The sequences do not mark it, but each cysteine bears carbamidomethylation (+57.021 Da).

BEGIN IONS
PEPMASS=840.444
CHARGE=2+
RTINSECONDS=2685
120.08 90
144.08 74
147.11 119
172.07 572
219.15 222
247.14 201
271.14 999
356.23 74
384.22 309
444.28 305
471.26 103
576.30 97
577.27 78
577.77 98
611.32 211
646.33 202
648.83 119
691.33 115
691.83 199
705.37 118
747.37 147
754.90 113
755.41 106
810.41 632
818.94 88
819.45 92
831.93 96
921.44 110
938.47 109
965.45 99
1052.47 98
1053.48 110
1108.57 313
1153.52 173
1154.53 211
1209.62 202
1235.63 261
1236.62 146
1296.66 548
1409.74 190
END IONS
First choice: (+43.01)-QVISTGIQPHGETAAK
Match confidence: very high, 99%
Runners-up: none close
Mods: carbamylation on the N-terminus; Formula: C71H118N22O25; Intensity explained: 63%; Protein: Zinc finger protein with KRAB and SCAN domains 8 (ZKSCAN8, Q15776); Taxon: Homo sapiens; Neutral mass: 1678.873 Da; Order taken from the database: G6-I7, P9-H10, G11-A15
Marked peaks: 147.11 [y1]; 576.30 [y6]; 810.41 [y8]; 938.47 [y9]; 1108.57 [y11]; 1209.62 [y12]; 1296.66 [y13]; 648.83 [y13 2+]; 1409.74 [y14]; 705.37 [y14 2+]; 754.90 [y15 2+]; 172.07 [b1]; 271.14 [b2]; 384.22 [b3]; 471.26 [b4]; 921.44 [y9-NH3]; 611.32 [b6-H2O]; 144.08 [a1]; 356.23 [a3]; 831.93 [prec-NH3 2+]

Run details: Organism of origin: Homo sapiens. Sample conditions: strain: U2OS; treatment: hydroxyurea; time: 24 h; extract: His10-SUMO-2 conjugate purification (denaturing). For digestion, trypsin was used. The method of fragmentation was HCD.